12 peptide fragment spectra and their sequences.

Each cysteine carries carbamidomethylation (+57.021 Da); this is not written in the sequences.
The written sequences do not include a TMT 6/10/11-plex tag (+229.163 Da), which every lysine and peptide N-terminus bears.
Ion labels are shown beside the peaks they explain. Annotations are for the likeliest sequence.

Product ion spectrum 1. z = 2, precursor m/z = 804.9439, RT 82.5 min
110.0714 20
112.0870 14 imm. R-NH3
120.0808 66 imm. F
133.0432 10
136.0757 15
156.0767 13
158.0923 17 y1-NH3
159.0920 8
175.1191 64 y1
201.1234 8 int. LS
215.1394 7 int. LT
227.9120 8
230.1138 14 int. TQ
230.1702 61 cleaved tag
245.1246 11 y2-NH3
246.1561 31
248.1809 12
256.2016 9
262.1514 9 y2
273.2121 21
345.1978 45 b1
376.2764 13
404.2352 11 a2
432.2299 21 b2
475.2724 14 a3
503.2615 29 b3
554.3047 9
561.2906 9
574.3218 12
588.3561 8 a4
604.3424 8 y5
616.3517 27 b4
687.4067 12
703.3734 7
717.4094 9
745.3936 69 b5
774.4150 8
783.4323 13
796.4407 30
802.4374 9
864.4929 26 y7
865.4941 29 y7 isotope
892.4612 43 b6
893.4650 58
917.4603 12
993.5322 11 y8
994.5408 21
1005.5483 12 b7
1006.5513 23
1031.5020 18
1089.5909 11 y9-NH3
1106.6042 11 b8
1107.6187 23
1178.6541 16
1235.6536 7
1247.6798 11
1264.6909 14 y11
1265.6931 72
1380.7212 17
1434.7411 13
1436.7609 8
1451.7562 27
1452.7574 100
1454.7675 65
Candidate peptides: {"DSALEFLTQLSR": "99%"}
Calculated mass: 1607.8722 Da
Precursor neutral mass: 1607.873 Da

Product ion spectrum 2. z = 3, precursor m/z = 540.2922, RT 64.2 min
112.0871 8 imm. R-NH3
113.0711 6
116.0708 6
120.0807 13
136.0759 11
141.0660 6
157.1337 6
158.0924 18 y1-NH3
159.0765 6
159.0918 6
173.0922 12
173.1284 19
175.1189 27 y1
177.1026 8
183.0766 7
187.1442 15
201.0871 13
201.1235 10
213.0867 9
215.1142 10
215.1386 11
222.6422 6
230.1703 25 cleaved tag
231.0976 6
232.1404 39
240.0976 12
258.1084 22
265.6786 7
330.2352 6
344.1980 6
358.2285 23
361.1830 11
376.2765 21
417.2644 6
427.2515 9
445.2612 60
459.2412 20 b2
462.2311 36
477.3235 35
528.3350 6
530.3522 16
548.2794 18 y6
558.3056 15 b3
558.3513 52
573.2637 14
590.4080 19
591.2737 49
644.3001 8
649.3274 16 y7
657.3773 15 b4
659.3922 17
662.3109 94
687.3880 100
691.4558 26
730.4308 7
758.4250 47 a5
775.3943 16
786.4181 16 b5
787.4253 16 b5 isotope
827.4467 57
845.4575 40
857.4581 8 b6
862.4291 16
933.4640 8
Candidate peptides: {"NDVVEALTGSAASR": "90%"}
Calculated mass: 1617.8525 Da
Precursor neutral mass: 1617.855 Da

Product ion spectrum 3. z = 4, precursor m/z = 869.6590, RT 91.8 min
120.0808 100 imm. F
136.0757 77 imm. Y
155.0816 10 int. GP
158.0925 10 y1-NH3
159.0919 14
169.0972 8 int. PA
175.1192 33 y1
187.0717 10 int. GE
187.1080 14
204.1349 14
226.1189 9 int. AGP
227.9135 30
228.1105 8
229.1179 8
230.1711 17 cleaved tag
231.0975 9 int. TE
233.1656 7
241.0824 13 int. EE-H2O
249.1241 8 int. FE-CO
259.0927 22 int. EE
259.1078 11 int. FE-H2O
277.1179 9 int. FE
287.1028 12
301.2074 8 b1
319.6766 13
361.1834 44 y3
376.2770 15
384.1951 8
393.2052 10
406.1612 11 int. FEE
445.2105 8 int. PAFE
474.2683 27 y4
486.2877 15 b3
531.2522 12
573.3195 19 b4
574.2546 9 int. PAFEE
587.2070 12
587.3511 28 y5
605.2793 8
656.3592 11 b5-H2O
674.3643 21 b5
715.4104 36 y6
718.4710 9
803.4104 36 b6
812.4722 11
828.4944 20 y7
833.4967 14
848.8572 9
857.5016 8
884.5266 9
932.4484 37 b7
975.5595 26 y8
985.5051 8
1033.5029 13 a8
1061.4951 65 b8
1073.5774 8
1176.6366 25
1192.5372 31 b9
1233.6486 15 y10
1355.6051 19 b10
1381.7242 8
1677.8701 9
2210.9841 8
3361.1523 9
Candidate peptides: {"AGQSTEEEMYNNESAGPAFEEFLQLLGER": "99%"}
Calculated mass: 3474.6088 Da
Precursor neutral mass: 3474.607 Da

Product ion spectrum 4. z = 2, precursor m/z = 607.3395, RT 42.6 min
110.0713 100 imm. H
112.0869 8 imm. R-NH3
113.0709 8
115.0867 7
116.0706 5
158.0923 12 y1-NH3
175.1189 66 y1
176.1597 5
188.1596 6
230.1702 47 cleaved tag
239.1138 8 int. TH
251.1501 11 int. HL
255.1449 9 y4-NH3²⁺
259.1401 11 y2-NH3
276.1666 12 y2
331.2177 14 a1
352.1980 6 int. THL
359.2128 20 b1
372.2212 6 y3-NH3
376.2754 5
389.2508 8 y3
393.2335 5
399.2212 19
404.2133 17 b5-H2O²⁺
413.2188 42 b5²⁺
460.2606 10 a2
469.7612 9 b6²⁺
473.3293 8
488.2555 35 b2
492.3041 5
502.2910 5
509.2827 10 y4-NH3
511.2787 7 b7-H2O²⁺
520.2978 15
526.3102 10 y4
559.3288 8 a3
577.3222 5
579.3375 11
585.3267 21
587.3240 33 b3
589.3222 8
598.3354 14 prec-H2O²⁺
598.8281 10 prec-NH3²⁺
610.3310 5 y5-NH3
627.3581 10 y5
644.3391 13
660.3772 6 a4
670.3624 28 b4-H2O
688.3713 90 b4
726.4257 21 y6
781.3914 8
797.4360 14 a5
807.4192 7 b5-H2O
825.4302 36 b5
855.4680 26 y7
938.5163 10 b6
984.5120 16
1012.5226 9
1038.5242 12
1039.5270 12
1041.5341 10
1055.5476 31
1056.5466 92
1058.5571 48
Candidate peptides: {"EEVTHLTR": "99%"}
Calculated mass: 1212.6665 Da
Precursor neutral mass: 1212.664 Da

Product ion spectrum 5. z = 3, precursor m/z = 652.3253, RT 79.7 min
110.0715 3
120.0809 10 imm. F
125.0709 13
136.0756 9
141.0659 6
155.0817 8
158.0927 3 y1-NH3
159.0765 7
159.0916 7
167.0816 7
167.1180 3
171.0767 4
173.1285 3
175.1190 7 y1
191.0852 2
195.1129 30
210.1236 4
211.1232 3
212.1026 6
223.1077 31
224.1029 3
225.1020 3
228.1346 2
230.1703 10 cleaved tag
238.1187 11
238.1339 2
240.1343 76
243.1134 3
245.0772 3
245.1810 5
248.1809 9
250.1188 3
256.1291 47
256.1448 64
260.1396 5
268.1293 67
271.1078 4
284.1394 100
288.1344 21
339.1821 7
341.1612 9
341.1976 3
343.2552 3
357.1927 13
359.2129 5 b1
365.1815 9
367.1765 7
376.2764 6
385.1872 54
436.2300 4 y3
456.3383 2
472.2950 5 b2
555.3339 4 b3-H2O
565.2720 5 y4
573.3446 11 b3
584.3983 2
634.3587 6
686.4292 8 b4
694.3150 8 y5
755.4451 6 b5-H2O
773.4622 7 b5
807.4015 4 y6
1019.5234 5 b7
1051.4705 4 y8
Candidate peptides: {"ELTLSMDELEENFR": "90%"}
Calculated mass: 1953.9556 Da
Precursor neutral mass: 1953.954 Da

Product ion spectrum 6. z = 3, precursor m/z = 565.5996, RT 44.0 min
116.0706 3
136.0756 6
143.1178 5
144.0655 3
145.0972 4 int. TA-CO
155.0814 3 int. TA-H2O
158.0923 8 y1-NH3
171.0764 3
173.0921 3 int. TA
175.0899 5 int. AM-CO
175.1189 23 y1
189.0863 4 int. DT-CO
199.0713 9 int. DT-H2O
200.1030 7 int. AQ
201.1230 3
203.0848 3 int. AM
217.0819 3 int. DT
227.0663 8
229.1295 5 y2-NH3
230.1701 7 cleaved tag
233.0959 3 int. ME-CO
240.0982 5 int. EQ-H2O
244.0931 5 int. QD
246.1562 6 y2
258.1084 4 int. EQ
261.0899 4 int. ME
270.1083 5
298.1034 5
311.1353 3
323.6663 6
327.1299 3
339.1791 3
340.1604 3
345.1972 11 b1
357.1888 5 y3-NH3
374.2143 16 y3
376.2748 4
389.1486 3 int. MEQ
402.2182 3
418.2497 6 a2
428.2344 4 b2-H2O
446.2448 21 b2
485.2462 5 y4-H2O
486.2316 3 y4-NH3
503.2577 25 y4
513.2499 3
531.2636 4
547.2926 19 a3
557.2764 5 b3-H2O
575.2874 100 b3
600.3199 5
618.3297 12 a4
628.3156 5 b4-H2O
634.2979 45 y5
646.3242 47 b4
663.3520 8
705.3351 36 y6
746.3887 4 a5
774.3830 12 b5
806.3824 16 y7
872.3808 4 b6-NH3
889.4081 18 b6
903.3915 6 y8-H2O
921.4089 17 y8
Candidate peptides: {"DTEAQDTAMEQAR": "99%"}
Calculated mass: 1693.7780 Da
Precursor neutral mass: 1693.777 Da

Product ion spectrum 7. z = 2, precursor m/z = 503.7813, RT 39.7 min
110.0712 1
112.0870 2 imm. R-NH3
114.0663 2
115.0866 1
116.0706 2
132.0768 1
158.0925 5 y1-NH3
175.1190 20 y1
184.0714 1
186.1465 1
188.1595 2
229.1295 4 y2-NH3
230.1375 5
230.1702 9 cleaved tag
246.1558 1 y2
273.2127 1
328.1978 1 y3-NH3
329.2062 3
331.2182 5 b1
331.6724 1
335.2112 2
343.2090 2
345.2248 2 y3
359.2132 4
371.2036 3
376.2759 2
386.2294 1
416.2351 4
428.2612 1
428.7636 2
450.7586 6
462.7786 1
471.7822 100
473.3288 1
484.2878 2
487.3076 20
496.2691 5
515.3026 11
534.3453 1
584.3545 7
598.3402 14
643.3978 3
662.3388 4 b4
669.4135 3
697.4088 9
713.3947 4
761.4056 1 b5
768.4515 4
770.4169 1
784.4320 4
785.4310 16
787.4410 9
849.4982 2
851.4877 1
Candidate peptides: {"TAMEVAR": "90%"}
Calculated mass: 1005.5480 Da
Precursor neutral mass: 1005.548 Da

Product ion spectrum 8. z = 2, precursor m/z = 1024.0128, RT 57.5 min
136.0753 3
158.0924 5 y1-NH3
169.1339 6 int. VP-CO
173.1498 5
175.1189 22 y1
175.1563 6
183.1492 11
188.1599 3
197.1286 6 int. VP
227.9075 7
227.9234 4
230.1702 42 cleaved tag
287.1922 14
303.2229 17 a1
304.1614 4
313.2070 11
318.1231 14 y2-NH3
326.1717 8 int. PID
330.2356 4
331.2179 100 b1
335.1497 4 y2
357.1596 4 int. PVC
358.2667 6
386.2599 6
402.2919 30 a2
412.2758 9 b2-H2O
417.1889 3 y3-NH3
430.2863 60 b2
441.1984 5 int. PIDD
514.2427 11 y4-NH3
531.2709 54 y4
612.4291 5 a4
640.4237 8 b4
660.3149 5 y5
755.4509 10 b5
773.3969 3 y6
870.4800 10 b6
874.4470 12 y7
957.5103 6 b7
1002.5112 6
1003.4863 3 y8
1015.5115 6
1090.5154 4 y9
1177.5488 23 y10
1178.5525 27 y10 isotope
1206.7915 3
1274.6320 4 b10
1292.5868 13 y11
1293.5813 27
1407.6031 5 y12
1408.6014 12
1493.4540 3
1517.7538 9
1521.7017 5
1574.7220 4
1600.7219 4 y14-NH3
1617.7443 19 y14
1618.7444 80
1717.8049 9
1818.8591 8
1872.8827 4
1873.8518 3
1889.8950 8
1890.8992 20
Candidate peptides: {"TVPIDDSSETLEPVCR": "99%"}
Calculated mass: 2046.0142 Da
Precursor neutral mass: 2046.011 Da

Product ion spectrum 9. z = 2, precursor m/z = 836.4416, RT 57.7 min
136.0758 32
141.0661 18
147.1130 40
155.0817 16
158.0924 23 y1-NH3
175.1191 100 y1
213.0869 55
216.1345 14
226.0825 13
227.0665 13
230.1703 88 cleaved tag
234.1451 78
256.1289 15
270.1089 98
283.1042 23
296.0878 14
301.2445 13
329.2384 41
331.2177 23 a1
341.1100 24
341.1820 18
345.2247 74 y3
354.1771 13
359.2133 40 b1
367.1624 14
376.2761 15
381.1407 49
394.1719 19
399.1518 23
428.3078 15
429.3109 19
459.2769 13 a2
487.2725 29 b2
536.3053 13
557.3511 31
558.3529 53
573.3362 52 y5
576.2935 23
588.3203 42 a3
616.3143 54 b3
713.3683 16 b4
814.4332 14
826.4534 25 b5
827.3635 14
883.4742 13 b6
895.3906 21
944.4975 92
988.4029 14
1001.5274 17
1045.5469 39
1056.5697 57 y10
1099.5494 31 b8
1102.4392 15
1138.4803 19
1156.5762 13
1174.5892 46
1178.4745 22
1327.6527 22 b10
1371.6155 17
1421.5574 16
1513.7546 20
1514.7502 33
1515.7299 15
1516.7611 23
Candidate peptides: {"EQEPIGTDLDAVR": "99%"}
Calculated mass: 1670.8678 Da
Precursor neutral mass: 1670.869 Da

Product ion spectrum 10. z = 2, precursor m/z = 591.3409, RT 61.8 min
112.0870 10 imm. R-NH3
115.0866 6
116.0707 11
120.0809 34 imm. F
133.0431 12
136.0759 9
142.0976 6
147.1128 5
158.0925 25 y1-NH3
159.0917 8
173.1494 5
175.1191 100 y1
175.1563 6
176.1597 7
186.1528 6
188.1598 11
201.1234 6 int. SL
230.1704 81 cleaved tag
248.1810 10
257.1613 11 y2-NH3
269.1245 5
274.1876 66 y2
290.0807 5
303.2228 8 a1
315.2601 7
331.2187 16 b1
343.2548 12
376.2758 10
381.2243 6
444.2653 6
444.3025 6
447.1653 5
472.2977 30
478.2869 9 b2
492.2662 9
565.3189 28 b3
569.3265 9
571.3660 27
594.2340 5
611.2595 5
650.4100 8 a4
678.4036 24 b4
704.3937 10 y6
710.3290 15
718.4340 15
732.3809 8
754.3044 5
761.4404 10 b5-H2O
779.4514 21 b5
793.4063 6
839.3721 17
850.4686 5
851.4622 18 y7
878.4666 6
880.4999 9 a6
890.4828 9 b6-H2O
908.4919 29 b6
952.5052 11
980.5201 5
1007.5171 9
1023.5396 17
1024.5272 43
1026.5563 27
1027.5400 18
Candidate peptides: {"TFSLTEVR": "99%"}
Calculated mass: 1180.6655 Da
Precursor neutral mass: 1180.667 Da

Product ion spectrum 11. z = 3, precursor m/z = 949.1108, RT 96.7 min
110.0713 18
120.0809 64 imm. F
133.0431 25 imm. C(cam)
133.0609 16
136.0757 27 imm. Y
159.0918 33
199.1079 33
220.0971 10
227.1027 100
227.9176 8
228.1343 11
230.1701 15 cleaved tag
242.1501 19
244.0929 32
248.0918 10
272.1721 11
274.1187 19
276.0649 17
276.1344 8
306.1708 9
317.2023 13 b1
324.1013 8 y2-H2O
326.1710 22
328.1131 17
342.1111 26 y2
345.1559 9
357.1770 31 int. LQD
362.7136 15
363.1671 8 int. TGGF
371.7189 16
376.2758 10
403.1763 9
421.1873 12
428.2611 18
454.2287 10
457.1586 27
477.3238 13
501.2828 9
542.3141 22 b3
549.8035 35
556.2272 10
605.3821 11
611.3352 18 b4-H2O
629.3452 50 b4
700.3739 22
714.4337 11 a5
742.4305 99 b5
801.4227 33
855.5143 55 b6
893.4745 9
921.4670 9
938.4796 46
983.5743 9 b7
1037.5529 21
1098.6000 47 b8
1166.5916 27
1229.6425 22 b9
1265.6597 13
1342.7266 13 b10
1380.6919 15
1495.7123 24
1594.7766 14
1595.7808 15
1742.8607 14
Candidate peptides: {"SPQSLLQDMLATGGFLQGDEADCY": "90%"}
Calculated mass: 2844.3149 Da
Precursor neutral mass: 2844.311 Da

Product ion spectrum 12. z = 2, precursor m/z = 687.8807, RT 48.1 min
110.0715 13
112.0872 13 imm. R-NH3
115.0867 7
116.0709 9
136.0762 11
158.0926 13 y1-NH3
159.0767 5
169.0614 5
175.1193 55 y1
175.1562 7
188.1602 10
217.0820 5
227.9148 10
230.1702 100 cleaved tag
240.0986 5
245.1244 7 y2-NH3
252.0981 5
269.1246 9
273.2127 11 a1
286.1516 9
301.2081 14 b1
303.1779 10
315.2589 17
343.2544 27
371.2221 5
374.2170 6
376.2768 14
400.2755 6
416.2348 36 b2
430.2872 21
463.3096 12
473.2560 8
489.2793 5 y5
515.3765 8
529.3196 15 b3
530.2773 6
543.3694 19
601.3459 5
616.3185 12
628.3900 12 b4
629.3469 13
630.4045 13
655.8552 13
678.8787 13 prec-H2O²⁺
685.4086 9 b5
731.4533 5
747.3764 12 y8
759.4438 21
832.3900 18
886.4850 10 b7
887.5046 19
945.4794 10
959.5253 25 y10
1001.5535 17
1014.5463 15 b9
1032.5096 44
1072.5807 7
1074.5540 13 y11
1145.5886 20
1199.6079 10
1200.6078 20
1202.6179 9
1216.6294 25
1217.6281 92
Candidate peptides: {"ADLVGSNAGVSR": "99%"}
Calculated mass: 1373.7466 Da
Precursor neutral mass: 1373.747 Da

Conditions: The sample was obtained from Homo sapiens. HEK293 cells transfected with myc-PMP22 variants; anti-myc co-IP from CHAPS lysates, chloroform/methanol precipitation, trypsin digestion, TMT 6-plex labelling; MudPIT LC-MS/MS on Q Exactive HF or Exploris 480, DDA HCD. Conditions of this sample: strain: HEK293; material: cell lysate; treatment: anti-myc co-immunoprecipitation (PMP22 bait); extract: anti-myc immunoprecipitate; method: TMT 6-plex, MudPIT LC-MS/MS. Protein digestion was performed with trypsin. Fragmentation by HCD.